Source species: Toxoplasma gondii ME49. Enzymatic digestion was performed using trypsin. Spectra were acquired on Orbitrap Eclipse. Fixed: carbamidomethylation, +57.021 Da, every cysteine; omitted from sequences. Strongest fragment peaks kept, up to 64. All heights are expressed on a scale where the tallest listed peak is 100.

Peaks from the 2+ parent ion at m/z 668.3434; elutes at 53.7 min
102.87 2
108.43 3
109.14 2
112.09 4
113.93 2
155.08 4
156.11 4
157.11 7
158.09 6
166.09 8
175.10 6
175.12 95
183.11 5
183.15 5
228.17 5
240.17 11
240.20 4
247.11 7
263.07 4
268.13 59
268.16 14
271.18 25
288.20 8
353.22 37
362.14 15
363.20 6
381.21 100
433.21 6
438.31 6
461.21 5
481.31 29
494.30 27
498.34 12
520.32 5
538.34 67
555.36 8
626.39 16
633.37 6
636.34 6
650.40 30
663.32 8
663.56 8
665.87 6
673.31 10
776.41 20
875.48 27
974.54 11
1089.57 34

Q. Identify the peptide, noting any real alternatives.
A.
* VM[Oxidation]DVVLNCTIR (99%)

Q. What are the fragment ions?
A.
imm R-NH3 112.09
y1-H2O 157.11
y1-NH3 158.09
y1 175.12
b2-CH4SO 183.11
b2 247.11
y2-NH3 271.18
y2 288.20
b3 362.14
a4 433.21
b4 461.21
precursor-CH4SO++ 636.34
y5 663.32
y6 776.41
y7 875.48
y8 974.54
y9 1089.57

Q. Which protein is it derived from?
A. Translocation protein SEC62 (TGME49_293570, S8GVG0), residues 17 to 27.

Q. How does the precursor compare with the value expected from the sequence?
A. Theoretical m/z = 668.3416, thus error = +2.7 ppm.

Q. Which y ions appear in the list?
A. y1, y2, y5, y6, y7, y8 and y9.